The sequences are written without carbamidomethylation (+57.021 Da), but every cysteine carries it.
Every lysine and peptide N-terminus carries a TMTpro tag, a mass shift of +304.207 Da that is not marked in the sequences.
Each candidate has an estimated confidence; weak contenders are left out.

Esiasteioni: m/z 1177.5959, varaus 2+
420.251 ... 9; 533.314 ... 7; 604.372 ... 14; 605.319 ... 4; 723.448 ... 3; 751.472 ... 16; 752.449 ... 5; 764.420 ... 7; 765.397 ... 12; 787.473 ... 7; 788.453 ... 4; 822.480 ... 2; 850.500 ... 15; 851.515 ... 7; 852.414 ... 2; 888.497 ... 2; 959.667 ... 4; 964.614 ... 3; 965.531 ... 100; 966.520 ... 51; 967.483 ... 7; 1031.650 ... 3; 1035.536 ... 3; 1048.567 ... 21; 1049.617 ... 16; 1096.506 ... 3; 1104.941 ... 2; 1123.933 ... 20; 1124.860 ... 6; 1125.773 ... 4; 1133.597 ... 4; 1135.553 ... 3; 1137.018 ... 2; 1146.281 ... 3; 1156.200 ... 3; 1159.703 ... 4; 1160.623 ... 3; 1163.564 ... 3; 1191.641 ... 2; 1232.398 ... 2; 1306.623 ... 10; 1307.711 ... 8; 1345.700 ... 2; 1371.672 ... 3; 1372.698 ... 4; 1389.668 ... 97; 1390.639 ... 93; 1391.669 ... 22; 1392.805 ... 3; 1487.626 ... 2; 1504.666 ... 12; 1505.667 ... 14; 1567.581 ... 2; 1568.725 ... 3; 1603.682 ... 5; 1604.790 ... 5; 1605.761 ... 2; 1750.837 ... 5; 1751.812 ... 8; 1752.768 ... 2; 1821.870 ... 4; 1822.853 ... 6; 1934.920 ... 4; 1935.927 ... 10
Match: DLAFVDPEDCTPLSTITR
Reliability: 99%
Next best: none
PTMs: only the fixed ones | Chemical formula: C96[13C]7H165N23[15N]2O35S | Explained intensity: 57% | Bonds covered: 9 of 17 | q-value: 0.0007 | Organism: Homo sapiens
Matched peaks:
mz,ion
787.473,y7
888.497,y8
1048.567,y9
1163.564,y10
1389.668,y12
1504.666,y13
1750.837,y15
1821.870,y16
1934.920,y17
420.251,b1
533.314,b2
604.372,b3
850.500,b5
965.531,b6
1191.641,b8
1306.623,b9
1371.672,y12-H2O
1487.626,y13-NH3
851.515,b5 isotope
966.520,b6 isotope
1372.698,y12-H2O isotope
1505.667,y13 isotope
1751.812,y15 isotope
1822.853,y16 isotope

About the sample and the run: In terms of species, the sample is from Homo sapiens. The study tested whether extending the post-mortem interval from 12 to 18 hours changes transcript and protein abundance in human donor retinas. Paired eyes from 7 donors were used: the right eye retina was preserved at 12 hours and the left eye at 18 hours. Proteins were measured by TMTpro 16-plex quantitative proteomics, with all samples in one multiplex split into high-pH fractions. Experimental condition: material: retina (macular punch inferior to fovea); mixed in multiplex: post-mortem interval 12 h and 18 h, 7 donors; fraction: high pH fraction 22% acetonitrile. Proteolytic enzyme: trypsin. The instrument was Orbitrap Eclipse, and the fragmentation method was CID.